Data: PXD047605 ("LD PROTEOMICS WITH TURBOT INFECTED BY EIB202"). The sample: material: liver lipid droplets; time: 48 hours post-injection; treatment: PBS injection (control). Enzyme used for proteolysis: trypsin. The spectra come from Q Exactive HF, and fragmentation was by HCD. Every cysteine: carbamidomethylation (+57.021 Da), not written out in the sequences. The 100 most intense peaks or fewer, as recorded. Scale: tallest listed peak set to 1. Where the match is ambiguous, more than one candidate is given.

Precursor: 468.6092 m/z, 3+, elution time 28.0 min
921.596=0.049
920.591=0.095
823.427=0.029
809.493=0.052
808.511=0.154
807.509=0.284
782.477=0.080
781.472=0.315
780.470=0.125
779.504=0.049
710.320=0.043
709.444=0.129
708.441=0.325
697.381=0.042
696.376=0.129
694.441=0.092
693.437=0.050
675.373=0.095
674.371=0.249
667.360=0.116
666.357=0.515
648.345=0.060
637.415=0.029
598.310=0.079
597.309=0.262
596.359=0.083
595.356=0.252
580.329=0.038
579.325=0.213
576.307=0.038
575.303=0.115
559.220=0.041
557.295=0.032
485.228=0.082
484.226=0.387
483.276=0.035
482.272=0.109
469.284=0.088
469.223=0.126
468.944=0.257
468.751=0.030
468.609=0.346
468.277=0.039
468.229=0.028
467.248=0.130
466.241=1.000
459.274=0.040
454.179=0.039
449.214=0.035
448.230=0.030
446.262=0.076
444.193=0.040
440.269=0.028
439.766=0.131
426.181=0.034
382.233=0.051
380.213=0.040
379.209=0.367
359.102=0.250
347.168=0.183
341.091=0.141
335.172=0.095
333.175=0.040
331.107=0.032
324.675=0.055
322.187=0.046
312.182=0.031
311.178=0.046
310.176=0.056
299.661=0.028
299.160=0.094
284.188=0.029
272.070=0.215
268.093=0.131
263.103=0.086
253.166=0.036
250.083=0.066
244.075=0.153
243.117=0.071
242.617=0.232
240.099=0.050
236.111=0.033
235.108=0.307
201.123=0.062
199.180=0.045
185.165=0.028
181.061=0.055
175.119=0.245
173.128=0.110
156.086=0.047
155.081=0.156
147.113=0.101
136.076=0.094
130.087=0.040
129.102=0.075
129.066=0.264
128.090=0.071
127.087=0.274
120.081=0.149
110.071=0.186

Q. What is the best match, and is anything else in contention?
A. LRPDILVIHGDR
Estimated confidence: firm

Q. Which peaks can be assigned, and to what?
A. 110.071 (imm H) | 127.087 (b2-NH3++) | 175.119 (y1) | 242.617 (y4++) | 243.117 (y4++ isotope) | 253.166 (b2-NH3) | 299.160 (y5++) | 299.661 (y5++ isotope) | 347.168 (y3) | 468.609 (parent+++) | 468.944 (parent+++ isotope) | 482.272 (b4) | 483.276 (b4 isotope) | 484.226 (y4) | 485.228 (y4 isotope) | 595.356 (b5) | 596.359 (b5 isotope) | 597.309 (y5) | 598.310 (y5 isotope) | 696.376 (y6) | 697.381 (y6 isotope) | 708.441 (b6) | 709.444 (b6 isotope) | 807.509 (b7) | 808.511 (b7 isotope) | 920.591 (b8) | 921.596 (b8 isotope)